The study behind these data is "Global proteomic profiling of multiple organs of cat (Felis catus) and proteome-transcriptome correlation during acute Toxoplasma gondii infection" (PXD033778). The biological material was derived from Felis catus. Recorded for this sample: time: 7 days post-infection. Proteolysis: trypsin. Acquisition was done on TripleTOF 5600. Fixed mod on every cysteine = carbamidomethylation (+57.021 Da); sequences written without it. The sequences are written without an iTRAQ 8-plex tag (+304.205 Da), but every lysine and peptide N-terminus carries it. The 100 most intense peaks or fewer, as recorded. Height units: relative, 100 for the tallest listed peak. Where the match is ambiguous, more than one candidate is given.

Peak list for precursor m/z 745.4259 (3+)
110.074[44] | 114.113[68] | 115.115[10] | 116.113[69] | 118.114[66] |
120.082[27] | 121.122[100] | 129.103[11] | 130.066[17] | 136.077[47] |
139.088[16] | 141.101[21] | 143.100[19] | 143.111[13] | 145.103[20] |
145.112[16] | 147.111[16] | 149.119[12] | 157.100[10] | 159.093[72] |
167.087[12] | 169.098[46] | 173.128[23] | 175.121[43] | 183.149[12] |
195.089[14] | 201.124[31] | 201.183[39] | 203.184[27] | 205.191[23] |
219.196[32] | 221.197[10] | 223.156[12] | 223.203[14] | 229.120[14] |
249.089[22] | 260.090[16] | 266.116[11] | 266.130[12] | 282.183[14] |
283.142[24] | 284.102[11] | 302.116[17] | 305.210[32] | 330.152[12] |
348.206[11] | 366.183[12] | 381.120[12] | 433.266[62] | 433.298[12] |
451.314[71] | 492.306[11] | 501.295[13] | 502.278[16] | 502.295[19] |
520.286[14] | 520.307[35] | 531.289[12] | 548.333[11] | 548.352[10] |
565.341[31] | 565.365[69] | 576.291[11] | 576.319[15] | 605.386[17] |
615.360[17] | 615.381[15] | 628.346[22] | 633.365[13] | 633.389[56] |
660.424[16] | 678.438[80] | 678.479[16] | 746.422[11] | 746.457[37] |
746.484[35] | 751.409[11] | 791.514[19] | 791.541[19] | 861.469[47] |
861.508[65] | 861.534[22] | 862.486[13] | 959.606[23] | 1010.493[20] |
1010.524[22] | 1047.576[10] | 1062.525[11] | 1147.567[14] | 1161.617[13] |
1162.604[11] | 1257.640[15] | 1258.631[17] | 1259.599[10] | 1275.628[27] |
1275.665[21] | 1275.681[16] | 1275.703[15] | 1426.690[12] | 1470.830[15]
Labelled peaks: 114.11 [tag reporter]; 115.12 [tag reporter]; 116.11 [tag reporter]; 118.11 [tag reporter]; 121.12 [tag reporter]; 159.09 [imm W]; 282.18 [int(PAI)]; 283.14 [int(NPA)]; 305.21 [tag ion]; 433.27 [b1]; 451.31 [y1]; 492.31 [a2]; 502.30 [b2-H2O]; 520.31 [b2]; 548.33 [y2-NH3]; 565.37 [y2]; 605.39 [a3]; 615.38 [b3-H2O]; 633.39 [b3]; 678.44 [y3]; 791.54 [y4]; 861.51 [b5]; 959.61 [y6]; 1047.58 [b6]; 1161.62 [b7]; 1257.64 [b8-H2O]; 1258.63 [b8-NH3]; 1275.67 [b8]
Proposed peptides:
#1 QSLIDWNNPAIINK	0.99
Calculated mass: 2233.2680 Da | Precursor error: -5.4 ppm | Intensity explained: 44% | Cleavages seen: 11 of 13 | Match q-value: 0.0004 | Protein match: Ecm29 proteasome adaptor and scaffold (ECPAS, A0ABI7WG39) | Protein positions: 288-301 | Protein's organism: Felis catus | Order taken from the database: I4-D5, P9-A10